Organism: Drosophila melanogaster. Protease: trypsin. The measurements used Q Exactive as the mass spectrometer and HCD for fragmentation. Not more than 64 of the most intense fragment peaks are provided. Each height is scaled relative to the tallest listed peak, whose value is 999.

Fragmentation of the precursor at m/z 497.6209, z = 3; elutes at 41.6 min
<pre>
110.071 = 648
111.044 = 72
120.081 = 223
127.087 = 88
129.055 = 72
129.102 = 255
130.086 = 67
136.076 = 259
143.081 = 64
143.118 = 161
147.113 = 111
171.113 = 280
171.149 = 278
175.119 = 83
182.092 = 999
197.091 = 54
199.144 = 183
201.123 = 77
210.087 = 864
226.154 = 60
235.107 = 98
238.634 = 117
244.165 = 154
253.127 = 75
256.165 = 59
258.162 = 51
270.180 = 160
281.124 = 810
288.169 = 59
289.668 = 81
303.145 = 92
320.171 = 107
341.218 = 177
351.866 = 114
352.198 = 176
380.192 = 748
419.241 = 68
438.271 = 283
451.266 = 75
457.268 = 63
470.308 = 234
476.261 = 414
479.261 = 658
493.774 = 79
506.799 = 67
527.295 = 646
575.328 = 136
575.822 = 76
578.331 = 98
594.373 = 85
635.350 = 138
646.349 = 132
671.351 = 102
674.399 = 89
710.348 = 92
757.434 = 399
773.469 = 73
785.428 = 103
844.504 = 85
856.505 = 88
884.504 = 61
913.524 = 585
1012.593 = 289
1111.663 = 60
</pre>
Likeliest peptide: SKLYNKYRPPPK [0.98]
Modifications: none; Mass error: +0.2 ppm; Cleavages seen: 6 of 11; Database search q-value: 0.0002; Precursor neutral mass: 1489.841 Da; Residues the ladder does not order: S1-K6
Fragment assignments:
<pre>
110.071 = 648 (?)
111.044 = 72 (?)
120.081 = 223 (?)
127.087 = 88 (?)
129.055 = 72 (?)
129.102 = 255 (y1-H2O)
130.086 = 67 (y1-NH3)
136.076 = 259 (immonium Y)
143.081 = 64 (?)
143.118 = 161 (?)
147.113 = 111 (y1)
171.113 = 280 (y3++)
171.149 = 278 (?)
175.119 = 83 (?)
182.092 = 999 (?)
197.091 = 54 (?)
199.144 = 183 (?)
201.123 = 77 (?)
210.087 = 864 (?)
226.154 = 60 (y2-H2O)
235.107 = 98 (?)
238.634 = 117 (?)
244.165 = 154 (y2)
253.127 = 75 (?)
256.165 = 59 (?)
258.162 = 51 (?)
270.180 = 160 (?)
281.124 = 810 (?)
288.169 = 59 (?)
289.668 = 81 (?)
303.145 = 92 (?)
320.171 = 107 (?)
341.218 = 177 (y3)
351.866 = 114 (?)
352.198 = 176 (?)
380.192 = 748 (?)
419.241 = 68 (?)
438.271 = 283 (y4)
451.266 = 75 (?)
457.268 = 63 (?)
470.308 = 234 (?)
476.261 = 414 (?)
479.261 = 658 (?)
493.774 = 79 (?)
506.799 = 67 (?)
527.295 = 646 (b8++)
575.328 = 136 (?)
575.822 = 76 (b9++)
578.331 = 98 (?)
594.373 = 85 (y5)
635.350 = 138 (?)
646.349 = 132 (?)
671.351 = 102 (?)
674.399 = 89 (?)
710.348 = 92 (?)
757.434 = 399 (y6)
773.469 = 73 (?)
785.428 = 103 (?)
844.504 = 85 (?)
856.505 = 88 (?)
884.504 = 61 (?)
913.524 = 585 (?)
1012.593 = 289 (?)
1111.663 = 60 (?)
</pre>